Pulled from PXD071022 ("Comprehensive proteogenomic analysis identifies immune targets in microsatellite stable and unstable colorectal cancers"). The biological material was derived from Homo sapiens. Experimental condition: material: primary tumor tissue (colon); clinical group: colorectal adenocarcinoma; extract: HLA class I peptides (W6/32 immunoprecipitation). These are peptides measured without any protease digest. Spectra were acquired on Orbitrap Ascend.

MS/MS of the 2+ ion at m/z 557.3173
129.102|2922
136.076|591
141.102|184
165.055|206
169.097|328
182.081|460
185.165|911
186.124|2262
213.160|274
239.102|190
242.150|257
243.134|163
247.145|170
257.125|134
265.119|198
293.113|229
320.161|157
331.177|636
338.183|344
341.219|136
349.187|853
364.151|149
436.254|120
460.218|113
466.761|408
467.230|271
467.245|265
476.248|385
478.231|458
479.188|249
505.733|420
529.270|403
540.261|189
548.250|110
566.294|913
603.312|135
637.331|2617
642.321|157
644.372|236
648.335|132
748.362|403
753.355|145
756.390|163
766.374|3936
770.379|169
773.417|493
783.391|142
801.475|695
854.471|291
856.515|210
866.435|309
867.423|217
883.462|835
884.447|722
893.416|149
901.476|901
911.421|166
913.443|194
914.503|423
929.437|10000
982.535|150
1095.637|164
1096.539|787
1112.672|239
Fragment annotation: 644.372 -> y5 | 773.417 -> y6 +E | 901.476 -> y7 +Q | 213.160 -> b2 +VL | 341.219 -> b3 +Q | 854.471 -> b7 | 982.535 -> b8 +Q | 242.150 -> y2-18 | 243.134 -> y2-17 | 756.390 -> y6-17 | 883.462 -> y7-18 | 884.447 -> y7-17 | 185.165 -> a2
Peptide: VLQEKQQQL (0.90)
Elemental formula: C48H84N14O16; Monoisotopic mass: 1112.6190 Da; Precursor mass error: +1.0 ppm; Explained intensity: 13%; Bonds covered: 5 of 8; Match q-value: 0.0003; Protein match: Dual E2 ubiquitin-conjugating enzyme/E3 ubiquitin-protein ligase BIRC6 (BIRC6, Q9NR09); Protein positions: 1633-1641; Organism: Homo sapiens
Probable co-eluting peptide: GKYEAVERY [z=2] - 182.081 -> y1 | 186.124 -> b2 | 338.183 -> y2 | 349.187 -> b3 | 478.231 -> b4 | 566.294 -> y4 | 637.331 -> y5 | 648.335 -> b6 | 766.374 -> y6 | 929.437 -> y7